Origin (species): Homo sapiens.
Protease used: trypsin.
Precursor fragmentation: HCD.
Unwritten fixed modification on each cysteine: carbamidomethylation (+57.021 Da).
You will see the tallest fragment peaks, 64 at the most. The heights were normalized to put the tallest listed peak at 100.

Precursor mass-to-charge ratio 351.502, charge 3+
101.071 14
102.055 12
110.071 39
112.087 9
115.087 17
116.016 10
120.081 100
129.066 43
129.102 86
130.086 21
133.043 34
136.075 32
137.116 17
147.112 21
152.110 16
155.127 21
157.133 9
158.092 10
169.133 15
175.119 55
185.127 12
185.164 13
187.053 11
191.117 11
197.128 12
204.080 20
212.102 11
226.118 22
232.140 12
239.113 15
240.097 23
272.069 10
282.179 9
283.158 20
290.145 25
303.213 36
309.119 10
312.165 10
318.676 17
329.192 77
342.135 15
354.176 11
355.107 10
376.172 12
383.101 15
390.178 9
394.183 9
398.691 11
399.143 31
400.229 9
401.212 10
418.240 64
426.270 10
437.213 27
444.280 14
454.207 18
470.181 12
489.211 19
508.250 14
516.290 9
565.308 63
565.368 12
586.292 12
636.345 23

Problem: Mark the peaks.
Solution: imm F at 120.081; y1-H2O at 129.102; y3 at 418.240; y4 at 565.308; y2 at 303.213; imm C(cam) at 133.043; b3-H2O at 399.143; y5 at 636.345; b2-NH3 at 240.097; y1-NH3 at 130.086; y1 at 147.112; y4 2+ at 283.158; y7-NH3 2+ at 454.207; y5 2+ at 318.676; y2 2+ at 152.110; b2-H2O at 239.113; a1 at 101.071; b4-H2O at 470.181; y6 2+ at 398.691; y3-NH3 at 401.212; imm R-NH3 at 112.087; y6-NH3 2+ at 390.178; y3-H2O at 400.229

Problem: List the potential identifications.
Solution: QQCAFDRK - 99%

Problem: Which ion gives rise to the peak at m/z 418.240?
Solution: The identity of the m/z 418.240 peak is y3: the last 3 residues (DRK), charge 1+.

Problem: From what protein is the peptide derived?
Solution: Protein FAM76A (FAM76A, Q8TAV0), residues 106 to 113; number of other genes with the same peptide: 1.